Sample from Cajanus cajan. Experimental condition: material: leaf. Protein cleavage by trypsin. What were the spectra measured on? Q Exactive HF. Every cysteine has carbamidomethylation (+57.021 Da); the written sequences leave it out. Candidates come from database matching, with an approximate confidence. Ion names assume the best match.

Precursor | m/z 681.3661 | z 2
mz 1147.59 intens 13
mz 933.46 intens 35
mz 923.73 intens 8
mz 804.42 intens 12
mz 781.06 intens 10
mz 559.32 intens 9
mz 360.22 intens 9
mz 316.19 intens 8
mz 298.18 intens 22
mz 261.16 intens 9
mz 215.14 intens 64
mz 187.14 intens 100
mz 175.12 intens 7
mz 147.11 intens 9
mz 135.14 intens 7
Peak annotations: y1 at 147.11 | a2 at 187.14 | b2 at 215.14 | y2 at 261.16 | b3-H2O at 298.18 | b3 at 316.19 | y3 at 360.22 | y5 at 559.32 | y8 at 804.42 | y9 at 933.46 | y11 at 1147.59
First choice: TITLESSAAQVNK, secure
Modifications: none; Elemental formula: C57H100N16O22; Mass error: -1.6 ppm; Bond coverage: 8 of 12; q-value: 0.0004; Protein: L-ascorbate oxidase isogeny (KK1_021699, A0A151TLZ5); Location: 346-358; Taxon: Cajanus cajan